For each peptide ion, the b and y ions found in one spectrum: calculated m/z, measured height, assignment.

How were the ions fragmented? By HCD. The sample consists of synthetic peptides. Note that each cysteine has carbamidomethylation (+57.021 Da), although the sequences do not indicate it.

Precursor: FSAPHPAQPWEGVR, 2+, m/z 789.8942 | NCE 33
175.12 = 5 [y1+]
331.21 = 9 [y3+]
403.20 = 3 [b4+]
520.27 = 5 [y9++]
540.26 = 12 [b5+]
588.80 = 8 [y10++]
637.33 = 14 [y11++]
646.33 = 1 [y5+]
672.84 = 4 [y12++]
708.35 = 2 [b7+]
716.36 = 3 [y13++]
743.38 = 19 [y6+]
836.40 = 4 [b8+]
871.44 = 5 [y7+]
942.48 = 8 [y8+]
1039.53 = 100 [y9+]
1176.59 = 8 [y10+]
1248.58 = 1 [b11+]
1273.64 = 7 [y11+]

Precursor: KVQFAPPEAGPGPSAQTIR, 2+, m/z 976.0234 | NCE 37
175.12 = 8 [y1+]
228.17 = 4 [b2+]
288.20 = 3 [y2+]
356.23 = 7 [b3+]
463.76 = 5 [y9++]
503.30 = 2 [b4+]
517.31 = 3 [y4+]
574.33 = 10 [b5+]
588.35 = 2 [y5+]
640.83 = 7 [y13++]
689.36 = 17 [y14++]
772.43 = 7 [y7+]
829.45 = 4 [y8+]
926.51 = 21 [y9+]
983.53 = 25 [y10+]
1054.56 = 32 [y11+]
1183.61 = 9 [y12+]
1280.66 = 28 [y13+]
1377.71 = 100 [y14+]
1448.75 = 18 [y15+]
1595.82 = 8 [y16+]

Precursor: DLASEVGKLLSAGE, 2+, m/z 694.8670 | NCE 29
148.06 = 30 [y1+]
205.08 = 87 [y2+]
229.12 = 100 [b2+]
276.12 = 23 [y3+]
300.16 = 60 [b3+]
363.15 = 41 [y4+]
387.19 = 21 [b4+]
400.71 = 1 [b8++]
476.24 = 10 [y5+]
513.80 = 2 [b10++]
516.23 = 19 [b5+]
545.29 = 1 [y11++]
557.31 = 3 [b11++]
580.81 = 2 [y12++]
589.32 = 7 [y6+]
615.30 = 18 [b6+]
621.34 = 1 [b13++]
672.32 = 4 [b7+]
717.41 = 9 [y7+]
774.44 = 75 [y8+]
800.41 = 4 [b8+]
873.50 = 42 [y9+]
913.50 = 16 [b9+]
1002.55 = 17 [y10+]
1026.58 = 25 [b10+]
1089.58 = 35 [y11+]
1113.61 = 6 [b11+]
1160.62 = 17 [y12+]
1184.65 = 4 [b12+]
1241.67 = 1 [b13+]

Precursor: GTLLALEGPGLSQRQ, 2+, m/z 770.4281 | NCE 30
147.08 = 13 [y1+]
159.08 = 1 [b2+]
272.16 = 16 [b3+]
303.18 = 5 [y2+]
385.24 = 11 [b4+]
421.73 = 2 [y8++]
431.24 = 5 [y3+]
456.28 = 19 [b5+]
518.27 = 20 [y4+]
542.79 = 2 [y10++]
569.37 = 5 [b6+]
578.31 = 1 [y11++]
631.35 = 4 [y5+]
634.85 = 1 [y12++]
688.37 = 4 [y6+]
698.41 = 4 [b7+]
755.43 = 3 [b8+]
785.43 = 51 [y7+]
842.45 = 100 [y8+]
971.49 = 61 [y9+]
1084.57 = 43 [y10+]
1155.61 = 41 [y11+]
1268.70 = 8 [y12+]
1393.78 = 1 [b14+]

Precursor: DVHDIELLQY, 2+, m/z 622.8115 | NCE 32
182.08 = 25 [y1+]
310.14 = 11 [y2+]
352.16 = 13 [b3+]
355.16 = 2 [b6++]
411.70 = 3 [b7++]
467.19 = 36 [b4+]
580.27 = 30 [b5+]
709.32 = 100 [b6+]
822.40 = 98 [b7+]
935.48 = 18 [b8+]
1063.54 = 2 [b9+]

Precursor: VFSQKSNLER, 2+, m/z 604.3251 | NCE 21
175.12 = 14 [y1+]
247.14 = 25 [b2+]
334.18 = 5 [b3+]
437.74 = 5 [y7++]
462.23 = 10 [b4+]
481.26 = 100 [y8++]
531.29 = 8 [y4+]
554.79 = 42 [y9++]
590.33 = 9 [b5+]
618.32 = 42 [y5+]
746.42 = 24 [y6+]
874.47 = 12 [y7+]
961.51 = 35 [y8+]
1033.53 = 12 [b9+]

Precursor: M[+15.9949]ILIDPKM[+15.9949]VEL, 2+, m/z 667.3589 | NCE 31
132.10 = 14 [y1+]
261.13 = 98 [b2+]
360.21 = 2 [y3+]
374.21 = 100 [b3+]
424.22 = 2 [y7++]
487.29 = 8 [b4+]
487.76 = 2 [b8++]
507.25 = 4 [y4+]
537.29 = 9 [b9++]
601.81 = 4 [b10++]
602.32 = 21 [b5+]
732.40 = 91 [y6+]
827.47 = 6 [b7+]
847.42 = 19 [y7+]
960.51 = 18 [y8+]
974.50 = 6 [b8+]
1073.59 = 35 [y9+]
1186.68 = 3 [y10+]
1202.62 = 4 [b10+]

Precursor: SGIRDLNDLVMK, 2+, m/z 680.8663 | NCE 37
147.11 = 25 [y1+]
258.14 = 2 [b3+]
278.15 = 30 [y2+]
377.22 = 4 [y3+]
378.70 = 2 [b7++]
414.25 = 3 [b4+]
436.22 = 13 [b8++]
490.31 = 2 [y4+]
492.76 = 1 [b9++]
529.27 = 5 [b5+]
642.36 = 3 [b6+]
756.40 = 4 [b7+]
871.43 = 100 [b8+]
984.51 = 40 [b9+]
1083.58 = 16 [b10+]
1214.62 = 4 [b11+]

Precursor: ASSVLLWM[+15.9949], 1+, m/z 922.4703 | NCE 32
159.08 = 6 [b2+]
166.05 = 34 [y1+]
246.11 = 5 [b3+]
345.18 = 29 [b4+]
352.13 = 100 [y2+]
458.26 = 29 [b5+]
465.22 = 18 [y3+]
571.34 = 9 [b6+]
578.30 = 7 [y4+]
757.42 = 4 [b7+]

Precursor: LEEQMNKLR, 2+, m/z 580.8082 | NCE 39
175.12 = 61 [y1+]
243.13 = 50 [b2+]
288.20 = 23 [y2+]
331.19 = 2 [y5++]
372.18 = 7 [b3+]
395.22 = 3 [y6++]
416.30 = 23 [y3+]
459.74 = 9 [y7++]
524.27 = 10 [y8++]
530.34 = 52 [y4+]
661.38 = 80 [y5+]
789.44 = 54 [y6+]
873.41 = 3 [b7+]
918.48 = 100 [y7+]
1047.53 = 39 [y8+]

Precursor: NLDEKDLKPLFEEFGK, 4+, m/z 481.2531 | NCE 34
147.11 = 38 [y1+]
176.10 = 6 [y3++]
204.13 = 100 [y2+]
228.13 = 16 [b2+]
305.15 = 2 [y5++]
343.16 = 7 [b3+]
351.20 = 99 [y3+]
358.17 = 3 [b6++]
378.68 = 3 [y6++]
480.25 = 59 [y4+]
483.75 = 30 [y8++]
527.28 = 4 [b9++]
547.80 = 11 [y9++]
565.63 = 10 [y14+++]
603.32 = 7 [y15+++]
604.34 = 5 [y10++]
609.29 = 56 [y5+]
661.85 = 10 [y11++]
725.90 = 11 [y12++]
756.36 = 45 [y6+]
790.42 = 4 [y13++]
828.41 = 2 [b7+]
847.94 = 4 [y14++]
869.44 = 14 [y7+]
966.49 = 53 [y8+]
1207.67 = 2 [y10+]